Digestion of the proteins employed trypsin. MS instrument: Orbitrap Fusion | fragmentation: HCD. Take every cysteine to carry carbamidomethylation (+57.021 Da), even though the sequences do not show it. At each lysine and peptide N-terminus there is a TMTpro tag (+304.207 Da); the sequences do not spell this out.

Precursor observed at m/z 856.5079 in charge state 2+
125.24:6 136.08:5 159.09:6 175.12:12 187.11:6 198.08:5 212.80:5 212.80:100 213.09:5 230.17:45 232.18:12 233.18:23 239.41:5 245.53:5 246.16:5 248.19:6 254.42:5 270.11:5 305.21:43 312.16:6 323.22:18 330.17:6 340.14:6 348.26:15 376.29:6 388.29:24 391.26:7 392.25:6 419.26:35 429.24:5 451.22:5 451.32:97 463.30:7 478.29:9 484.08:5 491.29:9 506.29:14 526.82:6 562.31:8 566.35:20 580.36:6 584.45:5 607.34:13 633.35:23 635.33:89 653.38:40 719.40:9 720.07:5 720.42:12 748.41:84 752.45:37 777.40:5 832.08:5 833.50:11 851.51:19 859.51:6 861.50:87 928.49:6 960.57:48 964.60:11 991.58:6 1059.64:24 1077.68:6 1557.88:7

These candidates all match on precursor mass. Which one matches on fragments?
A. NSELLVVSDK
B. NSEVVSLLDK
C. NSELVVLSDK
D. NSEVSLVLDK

(A)

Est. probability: 0.99
Peak labels: 187.11: VS internal, 305.21: cleaved tag, 312.16: SEL-H2O internal, 330.17: SEL internal, 391.26: a1, 419.26: b1, 451.32: y1, 478.29: a2, 506.29: b2, 566.35: y2, 607.34: a3, 635.33: b3, 653.38: y3, 720.42: a4, 748.41: b4, 752.45: y4, 833.50: y5-H2O, 851.51: y5, 861.50: b5, 960.57: b6, 964.60: y6, 1059.64: b7, 1077.68: y7